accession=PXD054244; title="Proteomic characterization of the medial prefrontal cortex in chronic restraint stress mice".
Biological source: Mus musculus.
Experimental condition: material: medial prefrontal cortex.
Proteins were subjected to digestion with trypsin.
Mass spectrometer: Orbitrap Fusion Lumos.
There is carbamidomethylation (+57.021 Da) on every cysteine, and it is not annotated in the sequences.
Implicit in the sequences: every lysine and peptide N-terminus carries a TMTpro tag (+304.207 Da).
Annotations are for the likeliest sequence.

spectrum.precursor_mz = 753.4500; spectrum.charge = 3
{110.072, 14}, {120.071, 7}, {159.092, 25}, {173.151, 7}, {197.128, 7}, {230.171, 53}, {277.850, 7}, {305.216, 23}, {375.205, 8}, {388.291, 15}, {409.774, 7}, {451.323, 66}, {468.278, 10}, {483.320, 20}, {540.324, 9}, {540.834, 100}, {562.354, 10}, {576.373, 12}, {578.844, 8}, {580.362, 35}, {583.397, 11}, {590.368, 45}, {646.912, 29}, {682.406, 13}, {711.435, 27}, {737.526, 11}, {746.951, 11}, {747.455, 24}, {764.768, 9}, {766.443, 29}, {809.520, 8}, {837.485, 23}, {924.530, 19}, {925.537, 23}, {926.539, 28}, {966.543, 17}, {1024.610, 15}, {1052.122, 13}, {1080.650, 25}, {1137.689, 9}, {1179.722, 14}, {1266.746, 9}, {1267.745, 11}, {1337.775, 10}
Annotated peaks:
451.32  y(1) +K
580.36  y(2) +E
766.44  y(3) +W
837.49  y(4) +A
737.53  b(1) +K
483.32  b(3)++ +LD
1080.65  b(4) +D
540.83  b(4)++
1179.72  b(5) +V
590.37  b(5)++
646.91  b(6)++ +I
711.44  b(7)++ +E
746.95  b(8)++ +A
562.35  y(2)-H2O
747.46  p-H2O+++
159.09  Imm-W
305.22  cleaved tag
Candidate: KLDDVIEAWEK 99%
PTMs: only the fixed ones
Molecular formula: C85[13C]21H171N17[15N]6O29
Calculated mass: 2257.3140 Da
Bonds covered: 9 of 10
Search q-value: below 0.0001
From protein: Golgin subfamily A member 4 (Golga4, Q91VW5)
Measured neutral mass: 2257.328 Da